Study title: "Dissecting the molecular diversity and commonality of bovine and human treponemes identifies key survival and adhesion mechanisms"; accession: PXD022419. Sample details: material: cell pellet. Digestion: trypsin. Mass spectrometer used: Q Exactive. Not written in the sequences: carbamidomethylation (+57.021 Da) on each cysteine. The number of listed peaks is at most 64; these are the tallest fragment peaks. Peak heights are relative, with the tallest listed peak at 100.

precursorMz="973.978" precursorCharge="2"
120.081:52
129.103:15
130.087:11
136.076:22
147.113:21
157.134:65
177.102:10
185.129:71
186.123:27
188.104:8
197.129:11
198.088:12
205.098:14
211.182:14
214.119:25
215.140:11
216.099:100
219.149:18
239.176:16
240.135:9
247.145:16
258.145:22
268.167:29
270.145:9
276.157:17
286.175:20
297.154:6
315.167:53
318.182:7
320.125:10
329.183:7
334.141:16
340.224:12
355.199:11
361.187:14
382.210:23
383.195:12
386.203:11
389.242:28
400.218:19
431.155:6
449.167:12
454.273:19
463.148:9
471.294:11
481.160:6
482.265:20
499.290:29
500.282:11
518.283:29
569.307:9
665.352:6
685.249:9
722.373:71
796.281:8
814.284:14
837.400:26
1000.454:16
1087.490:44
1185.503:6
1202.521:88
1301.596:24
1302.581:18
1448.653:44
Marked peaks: 147.113 = y1, 276.157 = y2, 389.242 = y3, 518.283 = y4, 665.352 = y5, 722.373 = y6, 837.400 = y7, 1000.454 = y8, 1087.490 = y9, 1202.521 = y10, 1301.596 = y11, 1448.653 = y12, 185.129 = b2, 286.175 = b3, 400.218 = b4, 499.290 = b5, 129.103 = y1-18, 130.087 = y1-17, 258.145 = y2-18, 1185.503 = y10-17, 268.167 = b3-18, 382.210 = b4-18, 383.195 = b4-17, 482.265 = b5-17, 157.134 = a2, 471.294 = a5, 177.102 = int(GF-28), 186.123 = int(NV-28), 188.104 = int(TN-28), 197.129 = int(LT-18), 198.088 = int(TN-18), 205.098 = int(GF), 214.119 = int(NV), 215.140 = int(LT), 216.099 = int(TN), 219.149 = int(VF-28), 247.145 = int(VF), 297.154 = int(TNV-18), 315.167 = int(TNV), 320.125 = int(DGF), 329.183 = int(LTN), 334.141 = int(GFE), 361.187 = int(NVF), 449.167 = int(DGFE), 481.160 = int(N[Deamidated]SYD), 120.081 = imm F, 136.076 = imm Y
Putative peptide: ALTNVFVN[Deamidated]SYDGFELEK, probability 0.99
PTMs: deamidation on N8
Chemical formula: C89H131N19O30
Monoisotopic mass: 1945.9309 Da
Explained intensity: 86%
Backbone bonds with an ion: 15 of 16
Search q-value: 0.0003
Protein match: Flagellar filament outer layer protein FlaA (FUT82_03550, A0A0B7GV46)
Protein positions: 208-224
Precursor neutral mass: 1945.941 Da
Residues whose order the peaks leave open: A1-L2